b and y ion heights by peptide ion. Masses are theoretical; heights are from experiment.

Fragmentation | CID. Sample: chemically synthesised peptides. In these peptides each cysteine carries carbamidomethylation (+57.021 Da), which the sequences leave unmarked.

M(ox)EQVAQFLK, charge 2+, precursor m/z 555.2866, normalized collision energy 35
260.197: 1500 y2
268.166: 200 y4^2
277.085: 2500 b2
405.144: 4099 b3
407.265: 4199 y3
417.248: 200 y7^2
504.212: 3899 b4
535.324: 3701 y4
575.249: 1200 b5
606.361: 10000 y5
703.308: 1400 b6
705.429: 7002 y6
833.488: 6899 y7
850.376: 1200 b7
962.531: 700 y8
963.460: 2900 b8

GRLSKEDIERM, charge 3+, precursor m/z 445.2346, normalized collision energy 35
214.130: 750 b2
271.674: 500 b5^2
274.647: 500 y4^2
306.159: 3250 y2
327.214: 7998 b3
336.195: 5000 b6^2
393.709: 10000 b7^2
396.681: 1750 y6^2
414.246: 4751 b4
435.202: 7998 y3
504.245: 500 y8^2
514.772: 250 b9^2
542.341: 6748 b5
548.286: 8999 y4
560.787: 1000 y9^2
592.823: 750 b10^2
663.313: 7002 y5
671.383: 750 b6
786.410: 500 b7
792.356: 1750 y6

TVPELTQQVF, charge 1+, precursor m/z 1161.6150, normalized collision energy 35
521.272: 200 y4
540.303: 200 b5
622.320: 300 y5
641.350: 100 b6
735.404: 300 y6
769.409: 400 b7
897.468: 1600 b8
961.499: 10000 y8
996.536: 5098 b9

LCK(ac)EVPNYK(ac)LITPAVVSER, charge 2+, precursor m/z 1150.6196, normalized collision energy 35
391.194: 400 y3
444.228: 300 b3
490.262: 600 y4
573.270: 600 b4
589.330: 300 y5
672.339: 2300 b5
757.420: 7500 y7
772.413: 200 b12^2
814.954: 700 y14^2
856.458: 100 b14^2
858.468: 9902 y8
864.488: 200 y15^2
883.434: 100 b7
971.552: 2200 y9
1014.062: 200 y17^2
1046.498: 800 b8
1084.636: 2500 y10
1094.078: 100 y18^2
1216.603: 1300 b9
1254.742: 1500 y11
1329.687: 1200 b10
1417.805: 500 y12
1442.771: 4399 b11
1531.848: 200 y13
1543.819: 2400 b12
1628.901: 10000 y14
1711.909: 100 b14
1727.969: 700 y15
1810.977: 400 b15
1857.012: 200 y16
1910.046: 400 b16

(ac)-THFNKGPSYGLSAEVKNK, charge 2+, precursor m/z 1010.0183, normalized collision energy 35
281.124: 100 b2
389.251: 700 y3
428.193: 2000 b3
488.319: 1500 y4
542.236: 2700 b4
566.265: 200 b10^2
617.362: 600 y5
622.807: 200 b11^2
646.846: 500 y12^2
666.323: 300 b12^2
670.331: 3101 b5
675.357: 100 y13^2
688.399: 600 y6
701.841: 300 b13^2
727.352: 1400 b6
739.404: 200 y14^2
766.362: 1300 b14^2
775.431: 1899 y7
796.426: 400 y15^2
815.897: 1300 b15^2
824.405: 200 b7
869.960: 1600 y16^2
879.944: 2100 b16^2
888.515: 500 y8
911.437: 900 b8
936.966: 5400 b17^2
938.489: 2100 y17^2
945.536: 7798 y9
1074.500: 1899 b9
1108.600: 1000 y10
1131.522: 500 b10
1195.632: 400 y11
1244.606: 1700 b11
1292.684: 3799 y12
1331.638: 1700 b12
1349.706: 10000 y13
1402.675: 1100 b13
1477.801: 1700 y14
1531.718: 2600 b14
1591.844: 1801 y15
1630.786: 2100 b15
1738.912: 700 y16
1758.881: 800 b16

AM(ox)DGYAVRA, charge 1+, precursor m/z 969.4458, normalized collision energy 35
625.229: 100 b6
636.346: 10000 y6
751.373: 600 y7
880.398: 1200 b8
898.409: 800 y8

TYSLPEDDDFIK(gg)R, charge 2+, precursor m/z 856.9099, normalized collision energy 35
265.118: 400 b2
352.150: 600 b3
417.257: 600 y2
465.234: 300 b4
511.749: 100 y7^2
530.341: 300 y3
624.796: 6602 y9^2
677.409: 700 y4
681.338: 2100 y10^2
724.854: 2600 y11^2
792.436: 800 y5
806.357: 300 b7
907.463: 700 y6
921.384: 200 b8
1022.490: 900 y7
1036.411: 200 b9
1151.533: 400 y8
1248.585: 10000 y9
1296.563: 200 b11
1361.670: 200 y10
1448.702: 400 y11
1538.701: 300 b12

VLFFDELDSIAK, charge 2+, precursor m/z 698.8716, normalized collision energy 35
213.160: 1400 b2
218.150: 400 y2
331.234: 200 y3
360.228: 1899 b3
418.266: 1400 y4
507.297: 700 b4
519.261: 100 y9^2
533.293: 2300 y5
592.795: 8301 y10^2
622.324: 1000 b5
646.377: 1300 y6
649.337: 900 y11^2
751.366: 500 b6
775.420: 1801 y7
864.450: 900 b7
890.447: 5098 y8
979.477: 1000 b8
1037.515: 6099 y9
1066.509: 200 b9
1179.593: 300 b10
1184.583: 10000 y10
1250.630: 300 b11
1297.667: 100 y11

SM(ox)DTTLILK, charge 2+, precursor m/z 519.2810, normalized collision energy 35
235.075: 2000 b2
260.197: 1801 y2
350.102: 800 b3
373.281: 1000 y3
451.149: 600 b4
475.765: 1400 y8^2
486.365: 700 y4
587.413: 1200 y5
665.281: 400 b6
688.460: 1899 y6
778.365: 900 b7
803.487: 10000 y7
891.449: 600 b8